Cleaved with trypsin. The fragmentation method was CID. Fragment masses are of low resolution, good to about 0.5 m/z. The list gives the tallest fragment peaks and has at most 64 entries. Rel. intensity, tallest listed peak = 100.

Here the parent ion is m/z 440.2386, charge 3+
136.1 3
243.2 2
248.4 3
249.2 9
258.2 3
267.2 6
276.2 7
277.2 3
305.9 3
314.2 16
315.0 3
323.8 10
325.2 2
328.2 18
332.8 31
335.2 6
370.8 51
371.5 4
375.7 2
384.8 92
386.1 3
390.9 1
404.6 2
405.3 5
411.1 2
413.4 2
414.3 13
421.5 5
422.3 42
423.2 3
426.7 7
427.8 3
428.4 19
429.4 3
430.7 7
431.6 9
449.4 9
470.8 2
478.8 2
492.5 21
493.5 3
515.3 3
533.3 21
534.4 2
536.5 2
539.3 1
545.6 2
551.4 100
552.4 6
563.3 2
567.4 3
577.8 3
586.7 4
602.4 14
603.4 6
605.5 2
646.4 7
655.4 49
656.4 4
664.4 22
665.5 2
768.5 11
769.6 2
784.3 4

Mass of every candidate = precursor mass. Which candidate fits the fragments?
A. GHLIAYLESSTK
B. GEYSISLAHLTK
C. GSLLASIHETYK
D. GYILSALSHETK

GHLIAYLESSTK, candidate A.

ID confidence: confident
Identified fragments: Y immonium = 136.1 | y5 2+ = 276.2 | y6-H2O 2+ = 323.8 | b6 2+ = 328.2 | y6 2+ = 332.8 | y3 = 335.2 | b7 2+ = 384.8 | y7 2+ = 414.3 | y4 = 422.3 | y4 M+1 = 423.2 | b8 2+ = 449.4 | b5 = 492.5 | b5 M+1 = 493.5 | y5-H2O = 533.3 | y5-H2O M+1 = 534.4 | y5 = 551.4 | y5 M+1 = 552.4 | y6-H2O = 646.4 | b6 = 655.4 | b6 M+1 = 656.4 | y6 = 664.4 | y6 M+1 = 665.5 | b7 = 768.5 | b7 M+1 = 769.6